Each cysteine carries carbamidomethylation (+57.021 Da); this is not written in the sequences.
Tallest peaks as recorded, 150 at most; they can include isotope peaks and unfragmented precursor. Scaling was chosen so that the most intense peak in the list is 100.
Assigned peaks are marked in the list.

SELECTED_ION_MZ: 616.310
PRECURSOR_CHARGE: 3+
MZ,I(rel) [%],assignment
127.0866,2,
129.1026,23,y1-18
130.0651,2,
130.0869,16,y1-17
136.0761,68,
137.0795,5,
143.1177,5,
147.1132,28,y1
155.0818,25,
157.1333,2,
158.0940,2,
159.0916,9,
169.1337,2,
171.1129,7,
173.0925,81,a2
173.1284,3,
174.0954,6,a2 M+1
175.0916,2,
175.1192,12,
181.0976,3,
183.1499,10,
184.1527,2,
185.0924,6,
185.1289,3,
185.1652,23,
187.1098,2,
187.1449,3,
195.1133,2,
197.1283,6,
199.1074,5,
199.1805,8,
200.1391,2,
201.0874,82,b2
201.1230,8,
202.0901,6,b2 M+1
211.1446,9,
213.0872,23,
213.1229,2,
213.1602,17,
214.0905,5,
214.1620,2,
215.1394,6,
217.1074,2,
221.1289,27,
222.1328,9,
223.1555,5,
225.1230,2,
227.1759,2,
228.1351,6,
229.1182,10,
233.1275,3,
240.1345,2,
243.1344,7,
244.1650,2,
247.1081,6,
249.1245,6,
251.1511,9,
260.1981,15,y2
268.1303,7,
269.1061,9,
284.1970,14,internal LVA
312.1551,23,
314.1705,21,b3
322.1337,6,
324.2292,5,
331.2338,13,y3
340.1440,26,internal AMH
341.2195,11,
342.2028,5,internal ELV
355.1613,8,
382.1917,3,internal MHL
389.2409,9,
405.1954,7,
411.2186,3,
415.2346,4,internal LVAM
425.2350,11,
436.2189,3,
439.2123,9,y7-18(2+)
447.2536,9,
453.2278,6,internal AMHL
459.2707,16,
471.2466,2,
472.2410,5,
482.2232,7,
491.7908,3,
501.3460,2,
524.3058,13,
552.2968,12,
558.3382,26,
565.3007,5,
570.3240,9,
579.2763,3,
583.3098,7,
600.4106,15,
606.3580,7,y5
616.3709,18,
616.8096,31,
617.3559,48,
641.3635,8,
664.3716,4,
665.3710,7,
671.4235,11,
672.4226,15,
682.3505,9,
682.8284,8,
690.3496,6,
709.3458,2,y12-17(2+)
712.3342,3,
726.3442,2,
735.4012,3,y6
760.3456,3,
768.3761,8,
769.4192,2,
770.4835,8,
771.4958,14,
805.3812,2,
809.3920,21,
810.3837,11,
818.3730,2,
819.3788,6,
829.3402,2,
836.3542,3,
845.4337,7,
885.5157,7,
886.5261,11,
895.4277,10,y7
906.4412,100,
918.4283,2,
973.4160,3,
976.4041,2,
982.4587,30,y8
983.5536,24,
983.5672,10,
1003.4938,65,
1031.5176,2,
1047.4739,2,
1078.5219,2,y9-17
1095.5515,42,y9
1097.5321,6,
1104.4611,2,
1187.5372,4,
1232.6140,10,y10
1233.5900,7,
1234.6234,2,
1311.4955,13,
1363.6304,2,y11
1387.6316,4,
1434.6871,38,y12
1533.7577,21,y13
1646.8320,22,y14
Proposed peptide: AELVAMHLSCEFQALK
Match confidence: 99%
Mods: only the fixed ones | Formula: C81H131N21O24S2 | Calculated mass: 1845.9117 Da | Share of listed intensity explained: 32% | Bonds covered: 13 of 15 | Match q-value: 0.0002 | Protein: Dipeptidyl peptidase 3 (SMACR_04358, A0A8S9A2N1) | Measured neutral mass: 1845.908 Da | Order taken from the database: A1-E2, F12-Q13

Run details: The specimen is from Sordaria macrospora. The sample: material: mycelium; medium: Sordaria Westergaard's medium with 50 nM biotin and 40 mg/L arginine; time: 4 days growth; treatment: biotin boost 10 µM, 30 min; extract: biotin affinity purification (Strep-Tactin). Proteins were subjected to digestion with trypsin. Acquisition was done on Q Exactive HF. Where isotope peaks gave a fragment's charge, it was converted to its singly charged m/z.